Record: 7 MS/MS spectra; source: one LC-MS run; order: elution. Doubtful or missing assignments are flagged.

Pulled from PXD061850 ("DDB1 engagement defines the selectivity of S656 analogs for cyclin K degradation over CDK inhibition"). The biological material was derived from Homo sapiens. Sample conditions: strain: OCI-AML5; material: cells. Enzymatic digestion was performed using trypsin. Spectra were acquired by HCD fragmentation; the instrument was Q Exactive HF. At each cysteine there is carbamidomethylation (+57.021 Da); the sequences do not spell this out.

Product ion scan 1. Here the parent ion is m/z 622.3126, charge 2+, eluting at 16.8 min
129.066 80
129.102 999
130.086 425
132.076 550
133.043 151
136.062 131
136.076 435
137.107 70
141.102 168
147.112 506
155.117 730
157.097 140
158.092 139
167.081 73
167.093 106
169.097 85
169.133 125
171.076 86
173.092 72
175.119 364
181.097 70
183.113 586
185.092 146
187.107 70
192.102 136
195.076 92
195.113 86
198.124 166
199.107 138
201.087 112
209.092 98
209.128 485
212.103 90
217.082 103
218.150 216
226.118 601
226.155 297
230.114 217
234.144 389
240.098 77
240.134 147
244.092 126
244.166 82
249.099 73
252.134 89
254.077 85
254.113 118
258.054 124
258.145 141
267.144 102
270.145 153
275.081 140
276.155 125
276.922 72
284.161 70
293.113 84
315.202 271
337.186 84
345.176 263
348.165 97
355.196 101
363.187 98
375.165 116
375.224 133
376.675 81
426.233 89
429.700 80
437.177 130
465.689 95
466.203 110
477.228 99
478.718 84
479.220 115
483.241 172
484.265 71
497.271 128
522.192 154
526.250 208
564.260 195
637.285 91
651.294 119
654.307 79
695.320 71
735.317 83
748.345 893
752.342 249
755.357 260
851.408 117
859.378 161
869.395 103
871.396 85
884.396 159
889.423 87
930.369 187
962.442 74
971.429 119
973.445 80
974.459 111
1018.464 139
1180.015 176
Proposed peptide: (+26)-AKEAAEQDVEK
Conf.: high
Alternative assignments: none
Modified residues: an acetaldehyde adduct on the N-terminus; Precursor error: +1.2 ppm; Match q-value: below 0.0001; Order not fixed by the main ion series: A1-K2, E6-D8
Fragment ions:
  129.102 y1-H2O
  130.086 y1-NH3
  147.112 y1
  209.128 b2-NH3
  226.155 b2
  240.134 b5-H2O 2+
  258.145 y2-H2O
  276.155 y2
  337.186 b3-H2O
  355.196 b3
  375.224 y3
  426.233 b4
  497.271 b5
  869.395 b8
  889.423 y8
  1018.464 y9

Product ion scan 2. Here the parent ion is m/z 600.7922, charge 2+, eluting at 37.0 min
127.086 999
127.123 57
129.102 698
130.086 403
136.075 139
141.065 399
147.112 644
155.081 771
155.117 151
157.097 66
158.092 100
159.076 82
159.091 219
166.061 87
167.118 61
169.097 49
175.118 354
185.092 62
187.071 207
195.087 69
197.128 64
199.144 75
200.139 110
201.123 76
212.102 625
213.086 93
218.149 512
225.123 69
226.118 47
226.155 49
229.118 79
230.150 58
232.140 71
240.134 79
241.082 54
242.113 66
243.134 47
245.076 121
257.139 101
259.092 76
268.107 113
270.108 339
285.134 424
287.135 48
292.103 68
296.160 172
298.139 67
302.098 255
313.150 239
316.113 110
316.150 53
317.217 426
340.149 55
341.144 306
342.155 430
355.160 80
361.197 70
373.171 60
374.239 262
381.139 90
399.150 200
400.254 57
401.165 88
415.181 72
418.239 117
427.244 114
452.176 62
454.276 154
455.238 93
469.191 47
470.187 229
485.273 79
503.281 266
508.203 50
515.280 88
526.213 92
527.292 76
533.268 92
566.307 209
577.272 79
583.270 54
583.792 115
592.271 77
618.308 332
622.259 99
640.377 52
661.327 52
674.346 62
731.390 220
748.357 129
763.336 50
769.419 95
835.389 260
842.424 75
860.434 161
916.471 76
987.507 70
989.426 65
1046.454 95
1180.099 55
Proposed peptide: (+26)-AGGEELDEGVAK
Conf.: high
Alternative assignments: none
Modified residues: an acetaldehyde adduct on the N-terminus; Precursor error: +2.4 ppm; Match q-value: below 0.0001; Order not fixed by the main ion series: A1-G2
Fragment ions:
  127.086 a2
  129.102 y1-H2O
  130.086 y1-NH3
  147.112 y1
  155.081 b2
  157.097 internal GV
  159.076 internal GE-CO
  187.071 internal GE
  200.139 y2-H2O
  201.123 y2-NH3
  212.102 b3
  218.149 y2
  225.123 internal EL-H2O
  229.118 internal LD
  241.082 internal EE-H2O
  243.134 internal EL
  245.076 internal DE
  259.092 internal EE
  302.098 internal DEG
  313.150 a4
  316.113 internal GEE
  317.217 y3
  341.144 b4
  374.239 y4
  401.165 internal DEGV
  415.181 internal LDEG
  452.176 b5-H2O
  470.187 b5
  485.273 y5-H2O
  503.281 y5
  583.270 b6
  592.271 parent-NH3 2+
  618.308 y6
  731.390 y7
  842.424 y8-H2O
  860.434 y8

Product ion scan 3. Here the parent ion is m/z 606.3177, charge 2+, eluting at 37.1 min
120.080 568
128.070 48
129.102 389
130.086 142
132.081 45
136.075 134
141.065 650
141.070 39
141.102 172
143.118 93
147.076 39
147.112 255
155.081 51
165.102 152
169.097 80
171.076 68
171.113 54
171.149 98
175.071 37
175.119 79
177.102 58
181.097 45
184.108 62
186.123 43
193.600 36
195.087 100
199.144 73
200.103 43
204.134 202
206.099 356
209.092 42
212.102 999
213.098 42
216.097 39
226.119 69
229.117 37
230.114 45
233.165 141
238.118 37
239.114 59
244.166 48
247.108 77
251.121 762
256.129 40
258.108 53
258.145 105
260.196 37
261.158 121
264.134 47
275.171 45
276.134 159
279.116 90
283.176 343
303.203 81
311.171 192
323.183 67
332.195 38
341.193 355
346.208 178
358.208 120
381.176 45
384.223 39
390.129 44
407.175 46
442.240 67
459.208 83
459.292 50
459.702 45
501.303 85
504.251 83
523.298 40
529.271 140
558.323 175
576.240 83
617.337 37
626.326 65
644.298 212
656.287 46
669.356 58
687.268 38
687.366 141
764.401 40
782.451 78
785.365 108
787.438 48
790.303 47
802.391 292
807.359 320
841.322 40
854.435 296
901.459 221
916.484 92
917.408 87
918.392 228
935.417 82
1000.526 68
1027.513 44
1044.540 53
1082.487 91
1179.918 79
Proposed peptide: (+26)-GGAVVDEGPTGVK
Conf.: high
Alternative assignments: none
Modified residues: an acetaldehyde adduct on the N-terminus; Precursor error: +1.2 ppm; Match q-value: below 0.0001; Order not fixed by the main ion series: G1-G2, P9-T10, G11-V12
Fragment ions:
  129.102 y1-H2O
  130.086 y1-NH3
  141.065 b2
  147.112 y1
  184.108 a3
  212.102 b3
  238.118 internal GPT-H2O
  256.129 internal GPT
  258.145 internal TGV
  283.176 a4
  303.203 y3
  311.171 b4
  501.303 y5
  558.323 y6
  669.356 y7-H2O
  687.366 y7
  785.365 y8-NH3
  802.391 y8
  901.459 y9
  1000.526 y10

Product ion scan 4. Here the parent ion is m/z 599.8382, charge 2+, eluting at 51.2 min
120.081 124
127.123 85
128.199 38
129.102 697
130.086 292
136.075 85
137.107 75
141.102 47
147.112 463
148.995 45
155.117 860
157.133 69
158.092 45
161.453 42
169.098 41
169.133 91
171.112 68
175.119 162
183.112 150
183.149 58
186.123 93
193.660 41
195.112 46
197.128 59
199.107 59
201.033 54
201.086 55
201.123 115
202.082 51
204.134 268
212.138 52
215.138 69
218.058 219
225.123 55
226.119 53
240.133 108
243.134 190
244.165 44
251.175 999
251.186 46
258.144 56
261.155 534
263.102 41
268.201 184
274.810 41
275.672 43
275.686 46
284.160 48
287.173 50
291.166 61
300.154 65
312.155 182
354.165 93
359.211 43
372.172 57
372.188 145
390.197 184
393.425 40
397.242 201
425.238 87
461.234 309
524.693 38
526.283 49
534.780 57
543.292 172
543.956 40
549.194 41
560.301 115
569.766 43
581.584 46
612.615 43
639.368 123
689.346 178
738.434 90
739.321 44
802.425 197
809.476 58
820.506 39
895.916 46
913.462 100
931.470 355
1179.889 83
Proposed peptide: (+26)-LKELEVAEGGK
Conf.: high
Alternative assignments: none
Modified residues: an acetaldehyde adduct on the N-terminus; Precursor error: +1.1 ppm; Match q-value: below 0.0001; Order not fixed by the main ion series: L1-K2
Fragment ions:
  129.102 y1-H2O
  130.086 y1-NH3
  147.112 y1
  171.112 internal VA
  186.123 y2-H2O
  201.086 internal AE
  204.134 y2
  215.138 internal EL-CO
  225.123 internal EL-H2O
  240.133 internal KE-H2O
  243.134 internal EL
  251.175 b2-NH3
  258.144 internal KE
  261.155 y3
  268.201 b2
  300.154 internal EVA
  354.165 internal ELE-H2O
  372.172 internal ELE
  372.188 y4-H2O
  390.197 y4
  397.242 b3
  461.234 y5
  560.301 y6
  639.368 b5
  689.346 y7
  738.434 b6
  802.425 y8
  809.476 b7
  913.462 y9-H2O
  931.470 y9

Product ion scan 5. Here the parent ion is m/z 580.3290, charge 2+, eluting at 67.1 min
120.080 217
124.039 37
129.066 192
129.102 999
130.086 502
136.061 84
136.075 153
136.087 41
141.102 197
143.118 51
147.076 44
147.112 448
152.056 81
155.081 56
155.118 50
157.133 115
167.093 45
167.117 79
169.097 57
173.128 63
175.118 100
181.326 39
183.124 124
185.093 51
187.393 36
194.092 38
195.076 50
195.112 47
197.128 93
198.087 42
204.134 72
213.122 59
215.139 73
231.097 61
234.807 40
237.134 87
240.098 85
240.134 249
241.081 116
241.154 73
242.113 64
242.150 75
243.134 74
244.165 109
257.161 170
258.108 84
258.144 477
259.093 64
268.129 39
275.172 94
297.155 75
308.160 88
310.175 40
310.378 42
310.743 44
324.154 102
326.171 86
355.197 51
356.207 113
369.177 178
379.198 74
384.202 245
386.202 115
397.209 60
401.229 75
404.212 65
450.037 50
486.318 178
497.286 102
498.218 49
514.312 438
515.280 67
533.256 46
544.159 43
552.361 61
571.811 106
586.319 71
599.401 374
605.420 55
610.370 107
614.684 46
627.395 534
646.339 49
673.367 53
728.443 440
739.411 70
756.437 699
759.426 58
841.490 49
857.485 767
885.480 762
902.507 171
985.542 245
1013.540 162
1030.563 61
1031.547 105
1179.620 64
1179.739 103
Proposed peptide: (+26)-RAFLIEEQK
Conf.: high
Alternative assignments: none
Modified residues: an acetaldehyde adduct on the N-terminus; Precursor error: +3.2 ppm; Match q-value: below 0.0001; Order not fixed by the main ion series: A2-F3
Fragment ions:
  120.080 immonium F
  129.102 y1-H2O
  130.086 y1-NH3
  147.112 y1
  183.124 b1
  215.139 internal IE-CO
  231.097 internal EE-CO
  237.134 b2-NH3
  240.098 internal EQ-H2O
  241.081 internal EE-H2O
  243.134 internal IE
  257.161 y2-H2O
  258.108 internal EQ
  258.144 y2-NH3
  259.093 internal EE
  275.172 y2
  384.202 b3-NH3
  386.202 y3-H2O
  401.229 b3
  404.212 y3
  486.318 a4
  497.286 b4-NH3
  514.312 b4
  533.256 y4
  571.811 parent-NH3 2+
  599.401 a5
  610.370 b5-NH3
  627.395 b5
  646.339 y5
  728.443 a6
  739.411 b6-NH3
  756.437 b6
  759.426 y6
  857.485 a7
  885.480 b7
  985.542 a8
  1013.540 b8

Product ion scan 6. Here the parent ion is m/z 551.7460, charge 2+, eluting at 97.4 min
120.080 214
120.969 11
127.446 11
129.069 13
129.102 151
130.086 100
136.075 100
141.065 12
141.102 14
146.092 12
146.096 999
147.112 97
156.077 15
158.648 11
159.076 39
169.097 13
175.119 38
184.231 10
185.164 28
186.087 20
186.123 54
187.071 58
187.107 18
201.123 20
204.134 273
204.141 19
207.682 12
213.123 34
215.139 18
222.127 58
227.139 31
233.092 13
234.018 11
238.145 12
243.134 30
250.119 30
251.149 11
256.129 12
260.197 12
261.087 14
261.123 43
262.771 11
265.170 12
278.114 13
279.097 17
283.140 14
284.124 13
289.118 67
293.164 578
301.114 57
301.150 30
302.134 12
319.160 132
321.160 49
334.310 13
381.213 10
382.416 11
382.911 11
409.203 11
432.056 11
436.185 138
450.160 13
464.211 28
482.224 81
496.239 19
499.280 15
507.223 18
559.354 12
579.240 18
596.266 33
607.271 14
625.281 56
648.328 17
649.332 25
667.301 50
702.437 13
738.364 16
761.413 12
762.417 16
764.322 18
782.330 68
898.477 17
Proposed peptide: (+26)-FFDANYDGK
Conf.: high
Alternative assignments: none
Modified residues: an acetaldehyde adduct on the N-terminus; Precursor error: +0.7 ppm; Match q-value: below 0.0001; Order not fixed by the main ion series: F1-F2
Fragment ions:
  120.080 immonium F
  129.102 y1-H2O
  130.086 y1-NH3
  136.075 immonium Y
  146.096 a1
  147.112 y1
  159.076 internal DA-CO
  186.087 internal AN
  186.123 y2-H2O
  187.071 internal DA
  187.107 y2-NH3
  204.134 y2
  250.119 internal NY-CO
  278.114 internal NY
  279.097 internal YD
  293.164 a2
  301.114 internal DAN
  301.150 y3-H2O
  302.134 y3-NH3
  319.160 y3
  321.160 b2
  436.185 b3
  450.160 internal NYDG
  464.211 y4-H2O
  482.224 y4
  507.223 b4
  579.240 y5-NH3
  596.266 y5
  667.301 y6
  764.322 y7-H2O
  782.330 y7

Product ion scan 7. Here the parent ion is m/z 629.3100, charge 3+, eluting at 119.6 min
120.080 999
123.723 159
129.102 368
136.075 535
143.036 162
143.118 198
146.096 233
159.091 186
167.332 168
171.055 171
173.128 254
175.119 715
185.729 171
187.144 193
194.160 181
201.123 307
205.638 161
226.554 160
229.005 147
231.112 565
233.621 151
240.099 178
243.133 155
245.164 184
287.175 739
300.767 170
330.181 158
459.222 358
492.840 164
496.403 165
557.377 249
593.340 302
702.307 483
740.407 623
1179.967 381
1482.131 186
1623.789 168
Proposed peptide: (+26)-FGVEQDVDMVFASFIR
Conf.: low
Alternative assignments: none
Fragment ions:
  120.080 immonium F
  146.096 a1
  175.119 y1
  231.112 b2
  330.181 b3
  459.222 b4
  593.340 y5
  702.307 b6
  740.407 y6